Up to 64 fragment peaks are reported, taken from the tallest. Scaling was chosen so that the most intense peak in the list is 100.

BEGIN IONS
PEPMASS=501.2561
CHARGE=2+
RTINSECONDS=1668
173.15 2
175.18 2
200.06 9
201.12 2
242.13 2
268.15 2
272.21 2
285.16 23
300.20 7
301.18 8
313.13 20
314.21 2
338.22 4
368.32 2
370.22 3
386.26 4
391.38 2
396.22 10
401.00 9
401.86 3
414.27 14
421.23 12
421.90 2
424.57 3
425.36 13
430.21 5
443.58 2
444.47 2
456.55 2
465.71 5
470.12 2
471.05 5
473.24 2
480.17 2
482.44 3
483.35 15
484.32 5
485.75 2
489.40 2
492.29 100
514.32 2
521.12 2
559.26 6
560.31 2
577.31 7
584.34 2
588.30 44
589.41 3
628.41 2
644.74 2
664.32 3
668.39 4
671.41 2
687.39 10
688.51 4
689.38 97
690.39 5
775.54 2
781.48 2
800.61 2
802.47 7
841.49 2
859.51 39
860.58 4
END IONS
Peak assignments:
* 175.18 = y_1 +R
* 338.22 = y_2 +Y
* 425.36 = y_3 +S
* 588.30 = y_4 +Y
* 689.38 = y_5 +T
* 802.47 = y_6 +L
* 859.51 = y_7 +G
* 430.21 = y_7(2+)
* 200.06 = b_3 +AAG
* 313.13 = b_4 +L
* 414.27 = b_5 +T
* 577.31 = b_6 +Y
* 664.32 = b_7 +S
* 421.23 = y_7-H2O(2+)
* 396.22 = b_5-H2O
* 559.26 = b_6-H2O
* 386.26 = a_5
* 492.29 = prec-H2O(2+)
* 560.31 = b_6-H2O+i
* 589.41 = y_4+i
* 690.39 = y_5+i
* 860.58 = y_7+i
Plausible peptides:
1) AAGLTYSYR	high
Mass error: -0.1 ppm; Intensity explained: 72%; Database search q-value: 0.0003; Precursor neutral mass: 1000.498 Da; Residues the ladder does not order: none

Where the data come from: The proteins underwent trypsin digestion. Peptides were fragmented with CID and the spectra were recorded on LTQ Orbitrap Velos. Low-resolution MS/MS; allow 0.5 m/z on fragment masses.